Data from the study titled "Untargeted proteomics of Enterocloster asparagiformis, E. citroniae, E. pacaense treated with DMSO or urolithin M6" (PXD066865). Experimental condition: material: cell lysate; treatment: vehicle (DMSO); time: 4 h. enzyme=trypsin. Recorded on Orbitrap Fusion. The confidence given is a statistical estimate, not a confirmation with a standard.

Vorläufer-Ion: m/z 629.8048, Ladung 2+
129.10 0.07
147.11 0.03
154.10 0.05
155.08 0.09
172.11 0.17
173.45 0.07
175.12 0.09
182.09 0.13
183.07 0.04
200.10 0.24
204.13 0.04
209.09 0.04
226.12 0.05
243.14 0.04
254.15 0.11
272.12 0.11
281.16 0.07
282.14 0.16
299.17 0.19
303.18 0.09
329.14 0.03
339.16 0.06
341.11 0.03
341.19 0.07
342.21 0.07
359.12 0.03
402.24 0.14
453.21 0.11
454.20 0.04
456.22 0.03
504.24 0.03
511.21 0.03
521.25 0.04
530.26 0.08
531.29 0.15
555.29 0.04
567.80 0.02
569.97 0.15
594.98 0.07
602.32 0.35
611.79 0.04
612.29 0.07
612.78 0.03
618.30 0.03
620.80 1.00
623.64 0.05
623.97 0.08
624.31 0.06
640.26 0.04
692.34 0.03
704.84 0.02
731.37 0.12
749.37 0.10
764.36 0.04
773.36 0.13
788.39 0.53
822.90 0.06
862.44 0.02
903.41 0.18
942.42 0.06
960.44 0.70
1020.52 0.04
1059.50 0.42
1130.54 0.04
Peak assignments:
  175.12 y1+ +R
  303.18 y2+ +Q
  402.24 y3+ +V
  531.29 y4+ +E
  602.32 y5+ +A
  731.37 y6+ +E
  788.39 y7+ +G
  903.41 y8+ +D
  960.44 y9+ +G
  1059.50 y10+ +V
  530.26 y10++
  1130.54 y11+ +A
  200.10 b2+ +QA
  299.17 b3+ +V
  942.42 y9-H2O+
  521.25 y10-H2O++
  182.09 b2-H2O+
  183.07 b2-NH3+
  281.16 b3-H2O+
  282.14 b3-NH3+
  339.16 b4-NH3+
  453.21 b5-H2O+
  511.21 b6-NH3+
  640.26 b7-NH3+
  172.11 a2+
  620.80 precursor-H2O++
  272.12 internal VGD
  329.14 internal VGDG
  359.12 internal GDGE
Sequence: QAVGDGEAEVQR [99%]
Modifications: none
Formula: C50H83N17O21
Calculated monoisotopic mass: 1257.5949 Da
Precursor error: +0.1 ppm
Explained intensity: 74%
Cleavages seen: 11 of 11
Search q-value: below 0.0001
Protein's organism: Enterocloster hominis
Order taken from the database: none